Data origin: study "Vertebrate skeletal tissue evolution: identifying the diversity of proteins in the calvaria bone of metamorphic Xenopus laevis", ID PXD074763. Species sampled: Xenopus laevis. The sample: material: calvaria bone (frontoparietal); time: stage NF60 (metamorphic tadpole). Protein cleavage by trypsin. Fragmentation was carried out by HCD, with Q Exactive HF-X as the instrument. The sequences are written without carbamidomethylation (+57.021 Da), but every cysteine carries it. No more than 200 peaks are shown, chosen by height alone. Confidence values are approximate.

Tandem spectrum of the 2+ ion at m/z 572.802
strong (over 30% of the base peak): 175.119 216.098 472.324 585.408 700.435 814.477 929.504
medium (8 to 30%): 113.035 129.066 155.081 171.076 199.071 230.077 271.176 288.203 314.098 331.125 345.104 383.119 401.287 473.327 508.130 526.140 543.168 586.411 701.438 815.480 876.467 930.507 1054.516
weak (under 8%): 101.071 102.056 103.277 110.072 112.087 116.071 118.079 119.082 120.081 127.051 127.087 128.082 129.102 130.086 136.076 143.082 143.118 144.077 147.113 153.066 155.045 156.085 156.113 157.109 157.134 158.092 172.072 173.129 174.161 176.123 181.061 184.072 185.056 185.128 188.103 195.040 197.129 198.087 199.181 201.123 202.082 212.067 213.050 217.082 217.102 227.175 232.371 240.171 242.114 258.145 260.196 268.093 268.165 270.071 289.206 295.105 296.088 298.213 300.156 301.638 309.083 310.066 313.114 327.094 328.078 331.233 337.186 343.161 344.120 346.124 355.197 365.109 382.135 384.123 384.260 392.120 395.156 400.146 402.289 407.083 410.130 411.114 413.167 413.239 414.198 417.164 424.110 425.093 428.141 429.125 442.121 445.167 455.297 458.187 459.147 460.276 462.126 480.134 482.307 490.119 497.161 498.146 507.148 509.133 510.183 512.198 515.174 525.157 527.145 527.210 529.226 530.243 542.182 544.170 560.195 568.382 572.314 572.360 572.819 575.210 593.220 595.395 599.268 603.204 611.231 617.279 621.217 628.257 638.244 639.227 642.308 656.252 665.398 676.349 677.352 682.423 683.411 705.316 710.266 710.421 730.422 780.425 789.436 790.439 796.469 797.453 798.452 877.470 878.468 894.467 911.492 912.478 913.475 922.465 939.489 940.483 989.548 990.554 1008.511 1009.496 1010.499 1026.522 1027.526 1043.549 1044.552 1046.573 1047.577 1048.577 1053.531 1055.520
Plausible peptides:
1. TNDNDIALLR	0.99
Elemental formula: C47H81N15O18; Share of listed intensity explained: 63%; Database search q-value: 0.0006
Peaks accounted for: y(1) = 175.119, y(2) = 288.203, y(3) = 401.287, y(4) = 472.324, y(5) = 585.408, y(6) = 700.435, y(7) = 814.477, y(8) = 929.504, y(9) = 1043.549, b(2) = 216.098, b(3) = 331.125, b(4) = 445.167, b(5) = 560.195, y(1)-H2O = 157.109, y(1)-NH3 = 158.092, y(2)-NH3 = 271.176, y(3)-NH3 = 384.260, y(4)-NH3 = 455.297, y(5)-NH3 = 568.382, y(6)-H2O = 682.423, y(6)-NH3 = 683.411, y(7)-H2O = 796.469, y(7)-NH3 = 797.453, y(8)-H2O = 911.492, y(8)-NH3 = 912.478, y(9)-NH3 = 1026.522, b(2)-H2O = 198.087, b(2)-NH3 = 199.071, b(3)-H2O = 313.114, b(3)-NH3 = 314.098, b(4)-NH3 = 428.141, b(5)-H2O = 542.182, b(5)-NH3 = 543.168, b(6)-NH3 = 656.252, a(2) = 188.103, IA-CO internal = 157.134, IA internal = 185.128, LL-CO internal = 199.181, ND-CO internal = 202.082, LL internal = 227.175, ND internal = 230.077, IAL internal = 298.213, DIA internal = 300.156, NDI internal = 343.161, NDN internal = 344.120, DND internal = 345.104, DIAL internal = 413.239, NDIA internal = 414.198, DNDI internal = 458.187, NDND internal = 459.147, R-NH3 immonium = 112.087, y(1) isotope = 176.123, b(2) isotope = 217.102, y(2) isotope = 289.206, y(3) isotope = 402.289, y(4) isotope = 473.327, b(5)-NH3 isotope = 544.170, y(5) isotope = 586.411, y(6) isotope = 701.438, y(7)-NH3 isotope = 798.452, y(7) isotope = 815.480, y(8)-NH3 isotope = 913.475, y(8) isotope = 930.507, y(9)-NH3 isotope = 1027.526, y(9) isotope = 1044.552